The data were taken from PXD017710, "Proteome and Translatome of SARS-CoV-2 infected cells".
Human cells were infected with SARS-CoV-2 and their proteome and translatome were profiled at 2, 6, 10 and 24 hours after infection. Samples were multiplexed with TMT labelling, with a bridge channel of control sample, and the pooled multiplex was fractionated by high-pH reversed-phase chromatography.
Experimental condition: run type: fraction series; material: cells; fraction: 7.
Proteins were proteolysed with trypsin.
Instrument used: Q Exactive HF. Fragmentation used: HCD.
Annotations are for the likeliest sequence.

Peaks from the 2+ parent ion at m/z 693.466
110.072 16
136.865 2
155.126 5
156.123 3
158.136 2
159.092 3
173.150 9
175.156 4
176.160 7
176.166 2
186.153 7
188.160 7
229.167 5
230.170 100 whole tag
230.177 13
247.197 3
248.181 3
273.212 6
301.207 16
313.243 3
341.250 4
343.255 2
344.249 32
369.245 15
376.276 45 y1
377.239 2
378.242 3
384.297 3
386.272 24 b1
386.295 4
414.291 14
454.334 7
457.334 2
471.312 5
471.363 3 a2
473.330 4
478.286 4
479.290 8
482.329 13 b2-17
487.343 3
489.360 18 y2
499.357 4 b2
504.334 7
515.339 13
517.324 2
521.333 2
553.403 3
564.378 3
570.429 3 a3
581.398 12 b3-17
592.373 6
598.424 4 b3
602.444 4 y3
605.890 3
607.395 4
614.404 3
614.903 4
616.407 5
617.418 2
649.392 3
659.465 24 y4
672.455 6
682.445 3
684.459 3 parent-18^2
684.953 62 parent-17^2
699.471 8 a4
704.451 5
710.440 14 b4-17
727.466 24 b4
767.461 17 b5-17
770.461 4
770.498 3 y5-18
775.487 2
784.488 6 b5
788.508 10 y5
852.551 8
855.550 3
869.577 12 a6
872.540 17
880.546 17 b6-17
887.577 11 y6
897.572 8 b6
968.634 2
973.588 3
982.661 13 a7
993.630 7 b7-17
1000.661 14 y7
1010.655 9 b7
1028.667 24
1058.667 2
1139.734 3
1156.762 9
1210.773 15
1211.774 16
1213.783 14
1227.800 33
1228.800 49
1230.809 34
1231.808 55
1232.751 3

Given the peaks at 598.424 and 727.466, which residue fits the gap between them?
The gap equals 129.042 and corresponds to glutamate (E), which has a residue mass of 129.043.

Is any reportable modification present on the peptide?
Yes, it has a TMT 6/10/11-plex tag on the N-terminus and a TMT 6/10/11-plex tag on K8.

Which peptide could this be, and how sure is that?
(tmt)-RIVEGILK(tmt), 99%